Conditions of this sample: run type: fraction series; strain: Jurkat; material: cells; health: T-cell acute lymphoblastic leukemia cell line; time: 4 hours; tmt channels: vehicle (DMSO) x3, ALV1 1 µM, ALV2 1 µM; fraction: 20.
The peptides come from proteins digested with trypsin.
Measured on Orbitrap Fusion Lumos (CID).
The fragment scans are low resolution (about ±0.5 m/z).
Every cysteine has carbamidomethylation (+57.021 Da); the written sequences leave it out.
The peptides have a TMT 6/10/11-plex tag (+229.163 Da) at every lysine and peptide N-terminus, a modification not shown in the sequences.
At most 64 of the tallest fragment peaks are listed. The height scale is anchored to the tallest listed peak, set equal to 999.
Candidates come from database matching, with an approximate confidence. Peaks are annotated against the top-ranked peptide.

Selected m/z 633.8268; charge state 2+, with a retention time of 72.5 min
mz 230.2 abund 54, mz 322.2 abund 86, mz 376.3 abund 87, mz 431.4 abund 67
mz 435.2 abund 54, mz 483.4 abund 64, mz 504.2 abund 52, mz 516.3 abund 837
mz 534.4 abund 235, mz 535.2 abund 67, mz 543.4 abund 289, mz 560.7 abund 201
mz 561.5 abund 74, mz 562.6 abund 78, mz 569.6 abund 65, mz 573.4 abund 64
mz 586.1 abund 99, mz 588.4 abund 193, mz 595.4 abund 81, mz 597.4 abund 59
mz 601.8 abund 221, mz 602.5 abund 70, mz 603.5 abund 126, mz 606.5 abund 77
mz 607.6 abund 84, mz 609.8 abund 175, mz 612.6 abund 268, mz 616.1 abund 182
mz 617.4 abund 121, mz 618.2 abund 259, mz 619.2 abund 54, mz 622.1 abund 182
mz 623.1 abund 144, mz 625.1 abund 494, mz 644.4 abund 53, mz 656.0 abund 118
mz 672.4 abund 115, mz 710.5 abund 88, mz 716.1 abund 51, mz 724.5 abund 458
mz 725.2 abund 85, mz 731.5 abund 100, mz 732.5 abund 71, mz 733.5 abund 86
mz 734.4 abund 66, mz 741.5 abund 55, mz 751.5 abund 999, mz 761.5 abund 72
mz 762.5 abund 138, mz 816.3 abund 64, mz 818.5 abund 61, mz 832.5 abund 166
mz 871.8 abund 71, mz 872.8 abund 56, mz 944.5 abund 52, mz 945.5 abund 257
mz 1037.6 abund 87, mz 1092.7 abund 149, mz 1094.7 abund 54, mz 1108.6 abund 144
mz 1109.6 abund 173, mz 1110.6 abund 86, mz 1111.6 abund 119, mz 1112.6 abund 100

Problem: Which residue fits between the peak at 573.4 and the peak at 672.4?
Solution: A difference of 99.0 is observed; it matches valine (V), residue mass 99.1.

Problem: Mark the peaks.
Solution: y2 (322.2) | y3 (435.2) | y4 (595.4) | y6 (751.5) | y6^2 (376.3) | b3 (516.3) | b4 (573.4) | b5 (672.4) | b6 (832.5) | b7 (945.5) | b8 (1092.7) | y6-18 (733.5) | a5 (644.4) | precursor-18^2 (625.1)

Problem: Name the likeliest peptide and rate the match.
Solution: GNDGVCLFR
Certainty: 99%

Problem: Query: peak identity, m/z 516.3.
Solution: For m/z 516.3, the assignment is b3: the first 3 residues (GND), charge 1+.